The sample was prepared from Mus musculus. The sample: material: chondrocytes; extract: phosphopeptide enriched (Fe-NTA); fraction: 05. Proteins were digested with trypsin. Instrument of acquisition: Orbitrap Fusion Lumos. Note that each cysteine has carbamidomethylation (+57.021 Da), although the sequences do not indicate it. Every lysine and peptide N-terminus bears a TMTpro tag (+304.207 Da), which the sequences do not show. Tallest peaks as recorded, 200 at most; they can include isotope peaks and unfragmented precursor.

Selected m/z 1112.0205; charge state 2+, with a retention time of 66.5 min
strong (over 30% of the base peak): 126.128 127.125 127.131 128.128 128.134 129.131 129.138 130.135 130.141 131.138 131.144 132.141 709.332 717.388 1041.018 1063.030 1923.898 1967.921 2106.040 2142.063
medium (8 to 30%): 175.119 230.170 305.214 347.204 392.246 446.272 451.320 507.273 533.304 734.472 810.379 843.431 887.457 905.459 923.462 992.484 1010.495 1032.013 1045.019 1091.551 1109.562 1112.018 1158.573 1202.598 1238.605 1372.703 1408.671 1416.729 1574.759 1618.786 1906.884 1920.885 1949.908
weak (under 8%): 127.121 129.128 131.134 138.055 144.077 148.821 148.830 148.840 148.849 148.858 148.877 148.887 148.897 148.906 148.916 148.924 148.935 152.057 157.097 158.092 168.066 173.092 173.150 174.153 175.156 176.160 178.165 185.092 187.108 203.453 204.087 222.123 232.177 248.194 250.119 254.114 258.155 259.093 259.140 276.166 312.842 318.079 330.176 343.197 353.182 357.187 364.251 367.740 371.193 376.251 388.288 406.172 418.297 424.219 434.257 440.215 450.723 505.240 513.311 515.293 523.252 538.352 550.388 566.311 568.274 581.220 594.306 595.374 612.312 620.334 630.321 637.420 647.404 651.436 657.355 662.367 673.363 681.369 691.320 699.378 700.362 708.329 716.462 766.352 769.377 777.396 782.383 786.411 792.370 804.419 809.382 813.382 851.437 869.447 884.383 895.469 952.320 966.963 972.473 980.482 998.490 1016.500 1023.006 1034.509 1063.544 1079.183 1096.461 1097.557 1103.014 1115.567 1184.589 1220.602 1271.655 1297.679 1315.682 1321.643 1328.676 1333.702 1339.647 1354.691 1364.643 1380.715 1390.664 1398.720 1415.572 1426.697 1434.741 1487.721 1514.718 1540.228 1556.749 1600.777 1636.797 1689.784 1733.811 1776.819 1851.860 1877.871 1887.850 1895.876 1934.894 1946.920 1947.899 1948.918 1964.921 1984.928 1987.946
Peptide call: SDSDTLSVETS(ph)PSSVATR
Match probability: 0.99
Other possibilities: none found
Intensity explained: 64% | Cleavages seen: 17 of 17 | From protein: DNA (cytosine-5)-methyltransferase 1 (Dnmt1, P13864) | Residues: 140-157 | Protein's organism: Mus musculus | Order taken from the database: none
Ions assigned: 126.128 reporter ion, 127.121 reporter ion, 127.125 reporter ion, 127.131 reporter ion, 128.128 reporter ion, 128.134 reporter ion, 129.128 reporter ion, 129.131 reporter ion, 129.138 reporter ion, 130.135 reporter ion, 130.141 reporter ion, 131.134 reporter ion, 131.138 reporter ion, 131.144 reporter ion, 132.141 reporter ion, 157.097 int PS-CO, 158.092 y1-NH3, 173.092 int AT, 175.119 y1, 185.092 int PS, 187.108 int SV, 258.155 y2-H2O, 259.140 y2-NH3, 276.166 y2, 305.214 tag ion, 330.176 y3-NH3, 347.204 y3, 364.251 a1, 371.193 int PSSV, 392.246 b1, 446.272 y4, 507.273 b2, 515.293 y5-H2O, 533.304 y5, 566.311 a3, 594.306 b3, 620.334 y6, 691.320 b4-H2O, 699.378 y7-H2O, 700.362 y7-NH3, 709.332 b4, 717.388 y7, 782.383 a5, 786.411 y8-H3PO4, 792.370 b5-H2O, 810.379 b5, 884.383 y8, 887.457 y9-H3PO4, 895.469 a6, 905.459 b6-H2O, 923.462 b6, 992.484 b7-H2O, 1010.495 b7, 1016.500 y10-H3PO4, 1063.030 prec-H3PO4++, 1091.551 b8-H2O, 1096.461 y10-H2O, 1103.014 prec-H2O++, 1109.562 b8, 1112.018 prec++, 1115.567 y11-H3PO4, 1202.598 y12-H3PO4, 1220.602 b9-H2O, 1238.605 b9, 1315.682 y13-H3PO4, 1321.643 b10-H2O, 1339.647 b10, 1408.671 b11-H3PO4, 1416.729 y14-H3PO4, 1514.718 y14, 1618.786 y16-H3PO4, 1733.811 y17-H3PO4